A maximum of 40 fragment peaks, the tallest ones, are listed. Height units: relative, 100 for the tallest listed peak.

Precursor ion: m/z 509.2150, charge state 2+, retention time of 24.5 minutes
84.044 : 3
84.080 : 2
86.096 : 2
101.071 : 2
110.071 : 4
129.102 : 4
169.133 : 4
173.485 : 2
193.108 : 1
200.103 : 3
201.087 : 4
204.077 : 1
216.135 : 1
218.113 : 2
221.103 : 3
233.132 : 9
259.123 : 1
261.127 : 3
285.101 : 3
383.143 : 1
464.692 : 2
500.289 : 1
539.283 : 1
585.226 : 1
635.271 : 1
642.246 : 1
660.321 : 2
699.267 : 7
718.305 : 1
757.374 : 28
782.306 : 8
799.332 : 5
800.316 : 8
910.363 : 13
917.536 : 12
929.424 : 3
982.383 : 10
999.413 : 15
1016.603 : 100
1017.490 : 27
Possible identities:
  HM[+15.9949]WNGGTQA | 0.99
Chemical formula: C42H60N14O14S | Theoretical neutral mass: 1016.4134 Da | Mass error: +2.0 ppm | Share of listed intensity explained: 22% | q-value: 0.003 | Protein match: Ribitol-5-phosphate transferase FKTN (FKTN, O75072) | Taxon: Homo sapiens | Precursor neutral mass: 1016.415 Da | Stretches of unproven order: H1-M2, W3-N4
Peaks accounted for: {"imm Q-NH3": 84.044, "imm Q": 101.071, "imm H": 110.071, "y2-H2O": 200.103, "y2-NH3": 201.087, "y2": 218.113, "b2-CH4SO": 221.103, "b2": 285.101, "b8++": 464.692, "b4": 585.226, "b6-CH4SO": 635.271, "b5": 642.246, "b6": 699.267, "b7-H2O": 782.306, "b7": 800.316, "b8-H2O": 910.363}

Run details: Organism: Homo sapiens. Sample details: run type: fraction series; strain: SK-N-MC expressing HLA-A*02:01; material: cells; health: Ewing sarcoma; treatment: untreated; extract: HLA class I peptides (bb7.2 immunoprecipitation); fraction: 2. Was there a digestion step? No, the peptides were measured without protease treatment. MS used: Orbitrap Fusion.